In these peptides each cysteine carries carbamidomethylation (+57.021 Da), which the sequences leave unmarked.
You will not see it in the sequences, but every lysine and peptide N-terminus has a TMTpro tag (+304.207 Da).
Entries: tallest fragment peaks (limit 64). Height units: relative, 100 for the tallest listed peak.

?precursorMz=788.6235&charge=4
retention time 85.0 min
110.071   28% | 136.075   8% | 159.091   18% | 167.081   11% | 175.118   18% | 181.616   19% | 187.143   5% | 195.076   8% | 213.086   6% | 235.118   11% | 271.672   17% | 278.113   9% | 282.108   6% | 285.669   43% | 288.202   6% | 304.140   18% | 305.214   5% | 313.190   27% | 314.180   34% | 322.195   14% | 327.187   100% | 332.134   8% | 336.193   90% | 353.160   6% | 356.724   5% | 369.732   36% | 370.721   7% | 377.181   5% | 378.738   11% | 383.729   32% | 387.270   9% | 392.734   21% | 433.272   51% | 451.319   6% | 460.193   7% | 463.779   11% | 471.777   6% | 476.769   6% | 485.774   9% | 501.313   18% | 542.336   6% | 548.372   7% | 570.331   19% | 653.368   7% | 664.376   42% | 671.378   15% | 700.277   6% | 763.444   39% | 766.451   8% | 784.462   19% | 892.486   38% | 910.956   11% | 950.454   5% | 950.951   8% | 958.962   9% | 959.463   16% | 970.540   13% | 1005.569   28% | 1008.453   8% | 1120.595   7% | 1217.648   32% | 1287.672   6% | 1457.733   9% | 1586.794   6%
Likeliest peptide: QHTIWPS[Phospho]PHQGNS[Phospho]PDLEVYNVIR 99%
Modifications: phosphorylation on S7 and phosphorylation on S13
Elemental formula: C128[13C]7H206N36[15N]2O45P2
Monoisotopic mass: 3150.4650 Da
Share of listed intensity explained: 69%
Backbone bonds with an ion: 15 of 22
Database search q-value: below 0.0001
Organism: Homo sapiens
Measured neutral mass: 3150.465 Da
Order taken from the database: P6-S13
Peak annotations: [(110.071, "imm(H)"), (136.075, "imm(Y)"), (159.091, "imm(W)"), (175.118, "y1+"), (213.086, "int. PD"), (235.118, "int. PH"), (278.113, "int. YN"), (285.669, "b2++"), (288.202, "y2+"), (305.214, "whole tag"), (327.187, "b3-H2O++"), (336.193, "b3++"), (377.181, "int. VYN"), (383.729, "b4-H2O++"), (387.270, "y3+"), (392.734, "b4++"), (433.272, "b1+"), (476.769, "b5-H2O++"), (485.774, "b5++"), (501.313, "y4+"), (542.336, "a2+"), (570.331, "b2+"), (653.368, "b3-H2O+"), (664.376, "y5+"), (671.378, "b3+"), (763.444, "y6+"), (766.451, "b4-H2O+"), (784.462, "b4+"), (892.486, "y7+"), (970.540, "b5+"), (1005.569, "y8+"), (1120.595, "y9+"), (1217.648, "y10+"), (1457.733, "y13-H3PO4+")]

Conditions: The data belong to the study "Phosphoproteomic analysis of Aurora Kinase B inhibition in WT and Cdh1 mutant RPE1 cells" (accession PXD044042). This one is from Homo sapiens. The study asks how inhibition of Aurora kinase B with barasertib changes protein phosphorylation in wild-type and Cdh1 mutant RPE1 cells. Conditions were multiplexed with TMT16 labelling, and phosphopeptides were enriched and analysed; both runs hold the pooled labelled mix. Experimental condition: strain: RPE1; material: cells; tmt mix: wild type and Cdh1 mutant, barasertib and untreated. The peptides result from digestion with trypsin. The fragmentation method was HCD, and the measurements were made on Orbitrap Eclipse.